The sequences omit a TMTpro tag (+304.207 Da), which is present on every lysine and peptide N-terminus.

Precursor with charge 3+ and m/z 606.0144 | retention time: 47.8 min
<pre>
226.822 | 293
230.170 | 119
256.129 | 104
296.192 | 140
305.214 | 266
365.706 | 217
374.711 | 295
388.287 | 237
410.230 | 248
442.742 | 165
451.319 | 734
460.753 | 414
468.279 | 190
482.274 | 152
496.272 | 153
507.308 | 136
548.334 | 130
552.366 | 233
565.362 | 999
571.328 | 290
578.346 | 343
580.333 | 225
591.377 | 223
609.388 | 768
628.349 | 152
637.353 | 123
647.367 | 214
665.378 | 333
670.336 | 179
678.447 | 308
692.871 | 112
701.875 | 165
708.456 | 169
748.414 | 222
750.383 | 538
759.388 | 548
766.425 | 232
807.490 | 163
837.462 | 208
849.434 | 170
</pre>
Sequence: TTASTATAEINK - 0.99
PTMs: only the fixed ones
Elemental formula: C65[13C]14H136N16[15N]4O27
Matched intensity: 39%
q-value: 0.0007
Organism: Bdellovibrio bacteriovorus
Neutral mass: 1815.021 Da
Identified fragments: y2 (565.36) | y1 (451.32) | b3 (578.35) | b4 (665.38) | y3 (678.45) | whole tag (305.21) | b5 (766.43) | b5-H2O (748.41) | b4-H2O (647.37) | b6 (837.46) | y4 (807.49) | b2 (507.31) | y2-NH3 (548.33)

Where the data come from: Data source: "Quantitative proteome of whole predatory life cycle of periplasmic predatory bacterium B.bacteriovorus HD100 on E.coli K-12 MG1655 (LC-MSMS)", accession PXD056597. The sample was obtained from Bdellovibrio bacteriovorus HD100. Sample conditions: strain: HD100 and K-12 MG1655; material: cell pellet; genotype: wild type; medium: Ca/HEPES buffer. Protein cleavage by trypsin. Instrument | Orbitrap Fusion Lumos.